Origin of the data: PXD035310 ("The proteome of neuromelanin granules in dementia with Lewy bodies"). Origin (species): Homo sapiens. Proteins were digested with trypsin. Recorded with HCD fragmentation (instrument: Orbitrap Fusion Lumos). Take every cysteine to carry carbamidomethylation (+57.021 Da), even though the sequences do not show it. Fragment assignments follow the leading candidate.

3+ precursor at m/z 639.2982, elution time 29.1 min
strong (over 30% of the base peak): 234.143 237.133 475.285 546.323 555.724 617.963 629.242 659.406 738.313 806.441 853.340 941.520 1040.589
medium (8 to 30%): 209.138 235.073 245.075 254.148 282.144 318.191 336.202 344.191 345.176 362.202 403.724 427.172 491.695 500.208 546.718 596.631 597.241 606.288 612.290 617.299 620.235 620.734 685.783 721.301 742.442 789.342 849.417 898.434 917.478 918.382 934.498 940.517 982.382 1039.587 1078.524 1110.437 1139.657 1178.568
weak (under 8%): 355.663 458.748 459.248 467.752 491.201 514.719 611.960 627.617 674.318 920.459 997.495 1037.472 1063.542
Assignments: 234.143 [y2] | 362.202 [y3] | 475.285 [y4] | 546.323 [y5] | 659.406 [y6] | 806.441 [y7] | 403.724 [y7++] | 934.498 [y8] | 467.752 [y8++] | 1063.542 [y9] | 1178.568 [y10] | 738.313 [b6] | 853.340 [b7] | 427.172 [b7++] | 982.382 [b8] | 491.695 [b8++] | 1110.437 [b9] | 555.724 [b9++] | 629.242 [b10++] | 685.783 [b11++] | 721.301 [b12++] | 344.191 [y3-H2O] | 345.176 [y3-NH3] | 742.442 [y7-CH4SO] | 917.478 [y8-NH3] | 458.748 [y8-H2O++] | 546.718 [b9-H2O++] | 620.235 [b10-H2O++] | 620.734 [b10-NH3++] | 617.963 [prec-CH4SO+++] | 245.075 [internal-DE] | 459.248 [y8-H2O++ 13C]
Possible sequences:
#1 MSM[Dioxidation]KEVDEQM[Oxidation]LAIQSK - 0.65
#2 M[Dioxidation]SMKEVDEQM[Oxidation]LAIQSK - 0.20
Precursor neutral mass: 1914.873 Da